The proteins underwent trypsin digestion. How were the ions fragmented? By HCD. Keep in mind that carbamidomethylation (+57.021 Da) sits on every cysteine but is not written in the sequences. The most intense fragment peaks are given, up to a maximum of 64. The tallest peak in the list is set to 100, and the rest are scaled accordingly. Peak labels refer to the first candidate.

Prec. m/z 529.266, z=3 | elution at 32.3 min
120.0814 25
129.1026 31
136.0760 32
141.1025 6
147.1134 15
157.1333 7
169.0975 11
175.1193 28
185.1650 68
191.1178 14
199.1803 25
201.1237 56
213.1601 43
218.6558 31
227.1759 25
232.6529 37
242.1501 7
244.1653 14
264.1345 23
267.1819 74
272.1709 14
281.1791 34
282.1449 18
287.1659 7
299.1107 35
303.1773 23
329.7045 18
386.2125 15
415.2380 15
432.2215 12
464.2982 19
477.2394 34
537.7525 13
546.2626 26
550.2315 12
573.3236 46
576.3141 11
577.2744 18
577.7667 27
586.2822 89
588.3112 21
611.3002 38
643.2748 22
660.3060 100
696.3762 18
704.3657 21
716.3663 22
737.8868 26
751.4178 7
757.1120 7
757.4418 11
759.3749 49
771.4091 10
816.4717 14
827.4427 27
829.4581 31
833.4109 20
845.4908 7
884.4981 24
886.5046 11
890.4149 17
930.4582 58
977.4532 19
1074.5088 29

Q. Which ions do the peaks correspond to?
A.
660.3060  y5
586.2822  y10^2
185.1650  a2
759.3749  y6
213.1601  b2
1074.5088  y9
175.1193  y1
577.7667  y10-NH3^2
546.2626  y4
264.1345  internal PPS-H2O
303.1773  y2
643.2748  y5-NH3
977.4532  y8
577.2744  y10-H2O^2
282.1449  internal PPS
696.3762  b7
890.4149  y7
415.2380  b4
537.7525  y9^2
432.2215  y3

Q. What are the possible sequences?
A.
1. VLMAPPSMVNNEQR 99%